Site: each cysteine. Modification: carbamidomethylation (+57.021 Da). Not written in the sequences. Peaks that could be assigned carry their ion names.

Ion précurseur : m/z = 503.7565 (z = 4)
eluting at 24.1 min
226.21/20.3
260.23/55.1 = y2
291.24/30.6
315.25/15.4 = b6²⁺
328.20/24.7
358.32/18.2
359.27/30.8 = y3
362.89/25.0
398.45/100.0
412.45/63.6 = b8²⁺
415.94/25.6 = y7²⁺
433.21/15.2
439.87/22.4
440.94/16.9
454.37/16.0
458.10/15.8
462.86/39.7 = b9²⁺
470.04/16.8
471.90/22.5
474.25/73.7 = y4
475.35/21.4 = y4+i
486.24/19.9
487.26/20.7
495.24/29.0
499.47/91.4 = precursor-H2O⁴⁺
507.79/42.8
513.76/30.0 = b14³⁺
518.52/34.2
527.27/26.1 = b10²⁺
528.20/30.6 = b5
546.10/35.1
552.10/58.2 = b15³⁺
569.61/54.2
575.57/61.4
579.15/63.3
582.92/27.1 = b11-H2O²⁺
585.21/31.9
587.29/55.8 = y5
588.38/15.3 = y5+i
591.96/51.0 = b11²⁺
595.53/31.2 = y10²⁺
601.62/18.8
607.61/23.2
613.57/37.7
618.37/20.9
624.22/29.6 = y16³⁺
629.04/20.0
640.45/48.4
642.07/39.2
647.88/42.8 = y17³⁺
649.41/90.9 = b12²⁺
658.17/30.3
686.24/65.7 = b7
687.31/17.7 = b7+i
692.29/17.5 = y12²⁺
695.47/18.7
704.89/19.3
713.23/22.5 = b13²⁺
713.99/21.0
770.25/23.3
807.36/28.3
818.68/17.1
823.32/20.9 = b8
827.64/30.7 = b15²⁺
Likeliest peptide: AADRNTGHTEEDKLDVLK
Match confidence: confident
Modified residues: none; Molecular formula: C83H138N26O32; Monoisotopic mass: 2010.9970 Da; Precursor mass error: -0.1 ppm; Backbone bonds with an ion: 14 of 17; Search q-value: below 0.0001; Species: Bacillus subtilis; Neutral mass: 2010.997 Da; Stretches of unproven order: D3-N5, L17-K18

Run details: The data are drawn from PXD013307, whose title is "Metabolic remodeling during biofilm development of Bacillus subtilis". In terms of species, the sample is from Bacillus subtilis subsp. subtilis NCIB 3610 = ATCC 6051 = DSM 10. Recorded for this sample: strain: NCIB 3610; material: pellicle biofilm cells; time: 32 h. The protease here was trypsin. For these spectra the fragmentation method was HCD. MS2 resolution: low (0.5 m/z tolerance).